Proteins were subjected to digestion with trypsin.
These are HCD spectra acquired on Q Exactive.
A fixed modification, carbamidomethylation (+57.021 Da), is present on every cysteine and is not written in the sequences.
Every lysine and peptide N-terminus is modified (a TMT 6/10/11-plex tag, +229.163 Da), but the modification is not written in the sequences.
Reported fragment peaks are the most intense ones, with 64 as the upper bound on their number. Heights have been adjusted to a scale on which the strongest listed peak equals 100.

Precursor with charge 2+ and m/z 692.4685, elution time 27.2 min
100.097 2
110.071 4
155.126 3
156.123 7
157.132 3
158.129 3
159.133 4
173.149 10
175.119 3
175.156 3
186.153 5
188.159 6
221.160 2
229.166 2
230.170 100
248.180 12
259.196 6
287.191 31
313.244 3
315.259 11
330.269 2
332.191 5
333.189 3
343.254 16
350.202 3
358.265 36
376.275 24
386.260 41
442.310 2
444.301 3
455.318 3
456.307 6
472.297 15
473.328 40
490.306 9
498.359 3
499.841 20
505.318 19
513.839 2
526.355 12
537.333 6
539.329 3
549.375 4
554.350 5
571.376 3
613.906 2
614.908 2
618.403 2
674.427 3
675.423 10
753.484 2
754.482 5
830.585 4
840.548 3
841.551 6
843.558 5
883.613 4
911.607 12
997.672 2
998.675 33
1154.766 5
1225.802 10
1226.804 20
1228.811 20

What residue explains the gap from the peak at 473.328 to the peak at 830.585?
Spacing 357.257 -> lysine (K) with a TMT 6/10/11-plex tag, residue mass 357.258.

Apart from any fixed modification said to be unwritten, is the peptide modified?
Negative.

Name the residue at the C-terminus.
Lysine (K)

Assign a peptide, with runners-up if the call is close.
GVPAKPK
Match probability: 95%

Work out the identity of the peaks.
y1 = 376.275, y2 = 473.328, y3 = 830.585, y5 = 998.675, y5^2+ = 499.841, y6^2+ = 549.375, b1 = 287.191, b2 = 386.260, b4 = 554.350, b5 = 911.607, b5^2+ = 456.307, y4-H2O = 883.613, a1 = 259.196, a2 = 358.265, a3 = 455.318, a4 = 526.355, cleaved tag = 230.170

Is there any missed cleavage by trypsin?
There are none.

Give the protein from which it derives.
Ribosomal protein L4 (RPL4, A0A669EDP4), residues 365 to 371.

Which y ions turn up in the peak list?
y1, y2, y3, y5 and y6.

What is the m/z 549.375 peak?
The ion y6^2+ accounts for m/z 549.375: the last 6 residues (VPAKPK), charge 2+.